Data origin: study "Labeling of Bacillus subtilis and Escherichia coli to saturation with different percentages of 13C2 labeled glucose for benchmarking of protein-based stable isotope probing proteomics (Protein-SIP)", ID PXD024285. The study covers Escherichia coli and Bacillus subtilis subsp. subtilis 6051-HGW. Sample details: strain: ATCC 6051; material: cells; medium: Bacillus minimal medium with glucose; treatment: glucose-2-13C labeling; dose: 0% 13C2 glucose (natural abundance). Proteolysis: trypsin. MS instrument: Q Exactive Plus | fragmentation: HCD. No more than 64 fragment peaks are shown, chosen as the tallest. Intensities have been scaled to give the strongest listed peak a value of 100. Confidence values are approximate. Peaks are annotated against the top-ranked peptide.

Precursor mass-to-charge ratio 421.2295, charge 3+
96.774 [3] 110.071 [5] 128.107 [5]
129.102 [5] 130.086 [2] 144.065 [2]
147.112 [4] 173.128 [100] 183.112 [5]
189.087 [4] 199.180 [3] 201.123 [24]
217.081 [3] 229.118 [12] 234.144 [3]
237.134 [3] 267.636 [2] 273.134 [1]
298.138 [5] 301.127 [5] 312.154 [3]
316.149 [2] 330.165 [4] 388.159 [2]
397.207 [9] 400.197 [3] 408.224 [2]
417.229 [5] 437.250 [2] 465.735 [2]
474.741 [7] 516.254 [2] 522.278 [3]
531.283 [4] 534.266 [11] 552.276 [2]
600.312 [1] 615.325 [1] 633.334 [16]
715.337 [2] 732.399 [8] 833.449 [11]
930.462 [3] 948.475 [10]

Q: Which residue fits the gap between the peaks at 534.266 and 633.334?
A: A gap of 99.068 fits valine (V), residue mass 99.068.

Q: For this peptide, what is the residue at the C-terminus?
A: Lysine, K.

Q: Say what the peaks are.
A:
m/z 147.112: y1 +K
m/z 234.144: y2 +S
m/z 397.207: y3 +Y
m/z 534.266: y4 +H
m/z 267.636: y4^2+
m/z 633.334: y5 +V
m/z 732.399: y6 +V
m/z 833.449: y7 +T
m/z 417.229: y7^2+
m/z 948.475: y8 +D
m/z 474.741: y8^2+
m/z 531.283: y9^2+ +I
m/z 201.123: b2 +SL
m/z 129.102: y1-18
m/z 130.086: y1-17
m/z 516.254: y4-18
m/z 615.325: y5-18
m/z 408.224: y7-18^2+
m/z 930.462: y8-18
m/z 465.735: y8-18^2+
m/z 522.278: y9-18^2+
m/z 183.112: b2-18
m/z 173.128: a2
m/z 189.087: internal DT-28
m/z 217.081: internal DT
m/z 229.118: internal ID
m/z 237.134: internal VH
m/z 273.134: internal HY-28
m/z 298.138: internal DTV-18
m/z 301.127: internal HY
m/z 312.154: internal IDT-18
m/z 316.149: internal DTV
m/z 330.165: internal IDT
m/z 388.159: internal HYS
m/z 400.197: internal VHY
m/z 437.250: internal TVVH
m/z 110.071: imm(H)

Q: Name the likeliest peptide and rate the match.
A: SLIDTVVHYSK
P(correct): 99%

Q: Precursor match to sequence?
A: The expected m/z is 421.2311, making the error -3.7 ppm.

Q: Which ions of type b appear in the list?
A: b2.

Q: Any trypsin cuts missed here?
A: Missed sites: 0.